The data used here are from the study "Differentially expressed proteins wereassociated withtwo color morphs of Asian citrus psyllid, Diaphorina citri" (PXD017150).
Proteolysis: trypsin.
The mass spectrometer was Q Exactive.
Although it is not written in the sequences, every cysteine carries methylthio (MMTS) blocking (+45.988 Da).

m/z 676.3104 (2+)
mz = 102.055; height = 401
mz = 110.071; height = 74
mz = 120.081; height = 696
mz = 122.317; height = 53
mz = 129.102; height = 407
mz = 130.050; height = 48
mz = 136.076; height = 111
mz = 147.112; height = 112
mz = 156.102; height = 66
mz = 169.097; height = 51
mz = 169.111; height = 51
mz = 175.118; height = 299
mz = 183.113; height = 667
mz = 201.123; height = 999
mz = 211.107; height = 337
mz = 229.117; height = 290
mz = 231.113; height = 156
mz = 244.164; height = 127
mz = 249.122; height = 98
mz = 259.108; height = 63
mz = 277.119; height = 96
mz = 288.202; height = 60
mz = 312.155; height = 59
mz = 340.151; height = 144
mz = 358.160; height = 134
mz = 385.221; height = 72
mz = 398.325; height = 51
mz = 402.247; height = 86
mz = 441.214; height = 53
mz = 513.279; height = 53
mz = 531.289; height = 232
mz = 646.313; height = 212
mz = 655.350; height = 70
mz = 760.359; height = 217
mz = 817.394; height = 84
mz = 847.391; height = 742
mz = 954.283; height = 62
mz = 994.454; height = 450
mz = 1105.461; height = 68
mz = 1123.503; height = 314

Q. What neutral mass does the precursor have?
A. First m/z − 1.00728, then × 2: 1350.606 Da.

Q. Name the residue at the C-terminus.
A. Arginine (R)

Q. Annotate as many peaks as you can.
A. a1 at 102.055; imm(F) at 120.081; y1 at 175.118; a2 at 201.123; b2-H2O at 211.107; b2 at 229.117; int EF-CO at 249.122; int EF-H2O at 259.108; int EF at 277.119; y2 at 288.202; b3-H2O at 340.151; b3 at 358.160; y3-NH3 at 385.221; y3 at 402.247; y4-H2O at 513.279; y4 at 531.289; y5 at 646.313; y6 at 760.359; y7 at 847.391; y8 at 994.454; y9 at 1123.503

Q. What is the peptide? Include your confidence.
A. EVEFSNDENIR - firm, 99%

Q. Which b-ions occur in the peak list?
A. b2 and b3.

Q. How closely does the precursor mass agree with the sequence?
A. The expected m/z is 676.3099, making the error +0.8 ppm.

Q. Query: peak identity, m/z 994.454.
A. The peak at m/z 994.454 is the ion y8, which here means the last 8 residues (FSNDENIR), charge 1+.

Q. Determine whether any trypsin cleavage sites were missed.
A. No missed cleavages.